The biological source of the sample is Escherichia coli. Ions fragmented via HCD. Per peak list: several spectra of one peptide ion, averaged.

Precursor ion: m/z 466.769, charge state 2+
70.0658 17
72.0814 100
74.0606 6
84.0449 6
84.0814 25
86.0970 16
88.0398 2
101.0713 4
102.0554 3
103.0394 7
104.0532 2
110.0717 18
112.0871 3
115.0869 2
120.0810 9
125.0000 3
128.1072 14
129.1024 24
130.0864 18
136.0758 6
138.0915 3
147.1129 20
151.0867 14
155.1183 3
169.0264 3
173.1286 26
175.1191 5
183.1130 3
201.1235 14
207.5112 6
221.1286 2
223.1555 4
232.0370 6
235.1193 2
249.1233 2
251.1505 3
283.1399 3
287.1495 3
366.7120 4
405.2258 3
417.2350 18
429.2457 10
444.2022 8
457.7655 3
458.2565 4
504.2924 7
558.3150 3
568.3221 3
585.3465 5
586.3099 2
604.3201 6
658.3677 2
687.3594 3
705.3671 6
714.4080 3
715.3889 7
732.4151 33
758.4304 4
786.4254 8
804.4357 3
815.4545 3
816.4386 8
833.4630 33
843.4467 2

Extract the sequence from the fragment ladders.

From precursor m/z 466.769 and charge 2+, the neutral mass comes to 931.523 Da.

The y-ion series, read from the C-terminus, with a start of 19.018 (water plus a proton):
y1 147.1129: +128.0951 = K
y? 429.2457: +282.1328 = a stretch that the mass alone does not identify
y? 585.3465: +156.1008 = R
y? 732.4151: +147.0686 = F
y? 833.4630: +101.0479 = T
Subtract the last y ion from the whole peptide (MH+): 99.07 = V

Beginning at a proton (1.007), read the b ions from the N-terminus:
b2 201.1235: +200.1162 = tentatively L/I + S, or T + V, order unknown
b4 504.2924: +303.1689 = tentatively F + R, order unknown
b6 658.3677: +154.0753 = tentatively G + P, order unknown
b7 786.4254: +128.0577 = Q
From the end of the b ladder to the whole peptide (MH+, less water): 128.09 = K

Combined: VTFR[gap 154.0753]QK. These steps give only the mass of each gap.

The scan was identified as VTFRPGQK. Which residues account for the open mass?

154.0753 Da is PG, whose residues add up to 154.074.
The peptide's calculated mass is 931.524 Da.

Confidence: secure
Labelled peaks:
70.07  immonium P
72.08  immonium V
74.06  immonium T
84.04  immonium Q-NH3
84.08  immonium K-NH3
101.07  immonium Q
112.09  immonium R-NH3
120.08  immonium F
129.10  y1-H2O
130.09  y1-NH3
147.11  y1
173.13  a2
183.11  b2-H2O
201.12  b2
221.13  internal-TF-CO
249.12  internal-TF
283.14  internal-PGQ
366.71  y6 2+
405.23  internal-TFR
417.24  y7 2+
429.25  y4
457.77  precursor-H2O 2+
458.26  precursor-NH3 2+
504.29  b4
568.32  y5-NH3
585.35  y5
658.37  b6
715.39  y6-NH3
732.42  y6
758.43  a7
786.43  b7
815.45  y7-H2O
816.44  y7-NH3
833.46  y7